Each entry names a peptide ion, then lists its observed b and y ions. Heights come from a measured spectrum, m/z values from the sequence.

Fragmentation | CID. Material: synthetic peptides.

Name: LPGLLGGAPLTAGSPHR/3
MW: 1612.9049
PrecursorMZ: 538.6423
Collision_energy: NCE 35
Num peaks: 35
175.119 9 y1
205.119 7 y3^2
211.144 10 b2
248.635 2 y4^2
268.166 14 b3
277.146 9 y5^2
312.178 21 y2
363.188 24 y7^2
381.250 17 b4
409.231 45 y3
419.730 5 y8^2
468.257 26 y9^2
494.334 41 b5
496.263 57 y4
503.775 24 y10^2
532.286 100 y11^2
551.355 10 b6
553.284 90 y5
560.797 50 y12^2
608.377 21 b7
617.339 50 y13^2
624.321 41 y6
673.881 9 y14^2
679.414 53 b8
702.391 67 y15^2
720.404 14 b16^2
725.369 31 y7
750.918 29 y16^2
776.466 7 b9
838.453 3 y8
889.551 29 b10
935.506 5 y9
990.598 9 b11
1061.635 2 b12
1118.657 2 b13

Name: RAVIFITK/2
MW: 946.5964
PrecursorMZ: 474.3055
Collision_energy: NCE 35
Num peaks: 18
147.113 13 y1
228.146 3 b2
248.160 38 y2
294.187 1 b5^2
327.214 2 b3
350.729 1 b6^2
360.736 2 y6^2
361.245 8 y3
396.255 3 y7^2
401.253 15 b7^2
440.298 14 b4
508.313 6 y4
587.366 42 b5
621.397 2 y5
700.450 100 b6
720.465 5 y6
791.503 3 y7
801.498 52 b7

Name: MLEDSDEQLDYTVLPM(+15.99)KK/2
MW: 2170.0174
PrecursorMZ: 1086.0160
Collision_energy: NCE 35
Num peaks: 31
422.243 10 y3
489.201 20 b4
519.296 90 y4
576.233 5 b5
632.380 45 y5
676.368 10 y11^2
691.260 20 b6
731.448 20 y6
740.889 25 y12^2
798.403 15 y13^2
820.303 15 b7
832.496 65 y7
841.919 45 y14^2
899.432 50 y15^2
948.362 45 b8
963.954 45 y16^2
995.559 100 y8
1012.963 35 b17^2
1020.496 60 y17^2
1061.446 40 b9
1110.586 45 y9
1176.473 60 b10
1223.670 40 y10
1339.536 25 b11
1351.729 35 y11
1440.583 20 b12
1480.772 50 y12
1539.652 20 b13
1595.799 15 y13
1652.736 40 b14
1682.831 15 y14

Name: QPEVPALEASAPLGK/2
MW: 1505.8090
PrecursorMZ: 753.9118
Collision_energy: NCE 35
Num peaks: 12
414.271 17 y4
485.308 4 y5
527.301 26 y11^2
572.340 7 y6
576.835 2 y12^2
643.377 11 y7
735.404 2 b7
772.420 13 y8
885.504 9 y9
956.541 2 y10
1053.594 100 y11
1281.705 2 y13

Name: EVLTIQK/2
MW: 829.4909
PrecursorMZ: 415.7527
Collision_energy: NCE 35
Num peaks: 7
147.113 20 y1
229.118 13 b2
275.171 80 y2
301.697 47 y5^2
388.255 100 y3
489.303 100 y4
602.387 47 y5

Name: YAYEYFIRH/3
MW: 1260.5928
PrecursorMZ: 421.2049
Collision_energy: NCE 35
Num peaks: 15
156.077 4 y1
235.108 18 b2
286.669 30 y4^2
312.178 2 y2
368.200 5 y5^2
398.171 2 b3
425.262 1 y3
432.722 3 y6^2
514.253 100 y7^2
527.214 2 b4
549.772 18 y8^2
553.769 4 b8^2
572.330 35 y4
690.277 7 b5
735.394 4 y5

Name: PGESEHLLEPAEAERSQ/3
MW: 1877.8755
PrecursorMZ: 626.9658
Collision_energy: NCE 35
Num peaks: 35
234.108 1 y2
284.124 3 b3
319.132 5 b6^2
371.156 1 b4
375.674 12 b7^2
390.210 4 y3
432.217 16 b8^2
444.215 100 y8^2
496.738 49 b9^2
500.199 3 b5
508.736 4 y9^2
519.252 13 y4
545.264 11 b10^2
565.278 2 y10^2
580.783 23 b11^2
590.289 28 y5
637.258 8 b6
645.304 17 b12^2
680.823 10 b13^2
690.349 3 y12^2
719.332 25 y6
745.344 7 b14^2
750.342 9 b7
790.369 10 y7
798.387 3 y14^2
823.394 6 b15^2
862.908 3 y15^2
863.426 16 b8
866.910 14 b16^2
887.422 48 y8
891.419 6 y16^2
992.468 55 b9
1016.464 9 y9
1129.548 2 y10
1160.558 2 b11

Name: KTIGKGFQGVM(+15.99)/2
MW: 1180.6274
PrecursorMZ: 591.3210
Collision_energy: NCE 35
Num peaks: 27
166.053 3 y1
230.150 8 b2
265.122 12 y2
293.190 2 b6^2
322.143 18 y3
343.234 15 b3
366.724 3 b7^2
400.255 12 b4
420.208 2 y8^2
430.753 7 b8^2
450.202 23 y4
459.264 3 b9^2
476.750 22 y9^2
508.798 100 b10^2
527.273 25 y10^2
528.350 68 b5
585.372 7 b6
597.270 3 y5
654.292 35 y6
732.440 30 b7
782.387 15 y7
839.408 62 y8
860.499 57 b8
917.520 12 b9
952.492 60 y9
1016.589 92 b10
1053.540 95 y10

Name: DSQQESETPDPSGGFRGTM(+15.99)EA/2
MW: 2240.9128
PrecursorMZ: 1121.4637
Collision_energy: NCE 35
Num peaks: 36
366.133 1 y3
459.183 3 b4
524.202 2 y5
588.226 9 b5
675.258 3 b6
680.303 8 y6
804.301 12 b7
827.372 5 y7
859.866 2 b16^2
884.393 7 y8
888.377 11 b17^2
892.376 1 y17^2
905.348 36 b8
938.901 2 b18^2
941.415 14 y9
956.405 10 y18^2
1002.401 3 b9
1012.419 10 b19^2
1020.434 6 y19^2
1028.447 2 y10
1063.950 4 y20^2
1076.940 14 b20^2
1125.499 19 y11
1240.526 4 y12
1301.513 6 b12
1337.579 100 y13
1358.534 3 b13
1415.556 2 b14
1438.627 50 y14
1562.624 4 b15
1567.669 6 y15
1654.701 17 y16
1718.725 7 b16
1775.747 2 b17
1783.744 4 y17
1876.794 3 b18

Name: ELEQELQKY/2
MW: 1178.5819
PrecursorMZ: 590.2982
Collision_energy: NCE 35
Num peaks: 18
182.081 26 y1
243.134 7 b2
310.176 100 y2
372.177 7 b3
404.714 5 y6^2
438.235 39 y3
469.235 11 y7^2
499.761 32 b8^2
500.235 12 b4
525.777 2 y8^2
551.319 28 y4
629.278 12 b5
680.361 25 y5
742.362 21 b6
808.420 29 y6
870.420 66 b7
937.463 23 y7
998.515 31 b8

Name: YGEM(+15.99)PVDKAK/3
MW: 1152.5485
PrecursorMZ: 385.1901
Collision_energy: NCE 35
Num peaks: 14
147.113 4 y1
221.092 6 b2
329.200 5 y6^2
346.245 2 y3
350.135 2 b3
402.718 8 y7^2
461.272 11 y4
467.239 23 y8^2
495.750 100 y9^2
497.170 6 b4
504.229 1 b9^2
594.223 2 b5
657.393 6 y6
808.318 1 b7

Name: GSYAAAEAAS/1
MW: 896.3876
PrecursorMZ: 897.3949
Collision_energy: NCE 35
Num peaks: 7
448.204 2 y5
450.198 2 b5
521.235 4 b6
650.278 14 b7
721.315 39 b8
753.341 2 y8
792.352 100 b9

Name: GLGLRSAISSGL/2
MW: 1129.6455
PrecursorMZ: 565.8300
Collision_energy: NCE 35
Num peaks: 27
171.113 1 b2
189.123 9 y2
228.134 1 b3
276.155 9 y3
328.198 2 b7^2
341.218 3 b4
363.187 34 y4
395.725 2 y8^2
428.256 4 b9^2
452.267 3 y9^2
471.772 11 b10^2
476.271 25 y5
480.777 12 y10^2
497.319 9 b5
500.283 25 b11^2
537.319 73 y11^2
547.309 19 y6
584.352 2 b6
634.341 4 y7
655.389 14 b7
768.473 100 b8
790.442 7 y8
855.505 27 b9
903.526 1 y9
942.537 17 b10
960.547 6 y10
999.558 8 b11